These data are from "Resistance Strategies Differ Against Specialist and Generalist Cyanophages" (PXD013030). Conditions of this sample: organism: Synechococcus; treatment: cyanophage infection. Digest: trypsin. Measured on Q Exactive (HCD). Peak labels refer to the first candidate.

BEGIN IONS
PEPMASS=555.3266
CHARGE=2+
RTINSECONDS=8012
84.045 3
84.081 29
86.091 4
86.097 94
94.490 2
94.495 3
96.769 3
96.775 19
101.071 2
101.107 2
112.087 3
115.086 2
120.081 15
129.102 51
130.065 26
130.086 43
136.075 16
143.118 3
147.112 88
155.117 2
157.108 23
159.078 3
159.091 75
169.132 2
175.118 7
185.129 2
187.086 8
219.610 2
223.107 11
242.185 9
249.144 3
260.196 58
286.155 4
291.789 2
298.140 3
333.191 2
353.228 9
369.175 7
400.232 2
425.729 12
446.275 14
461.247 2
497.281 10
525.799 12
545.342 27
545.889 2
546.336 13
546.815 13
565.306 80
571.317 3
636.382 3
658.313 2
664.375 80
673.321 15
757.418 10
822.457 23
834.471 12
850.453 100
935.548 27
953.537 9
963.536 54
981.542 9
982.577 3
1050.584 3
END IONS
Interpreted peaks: 84.081 = Imm-K-NH3; 86.097 = Imm-L/I; 101.107 = Imm-K; 112.087 = Imm-R-NH3; 129.102 = y1-H2O; 130.086 = y1-NH3; 147.112 = y1; 159.091 = Imm-W; 242.185 = y2-H2O; 260.196 = y2; 286.155 = int. VW; 353.228 = b3; 425.729 = b7(2+); 446.275 = y3; 545.342 = y4; 546.815 = precursor-NH3(2+); 565.306 = b5; 636.382 = a6; 664.375 = b6; 757.418 = y6; 822.457 = a7; 850.453 = b7; 935.548 = a8; 953.537 = y8; 963.536 = b8
Best candidate: RPVPDVWLK
Match probability: 99%
Other possibilities: nothing close
Modifications: none
Calculated monoisotopic mass: 1108.6393 Da
Backbone bonds with an ion: 6 of 8
Observed mass: 1108.639 Da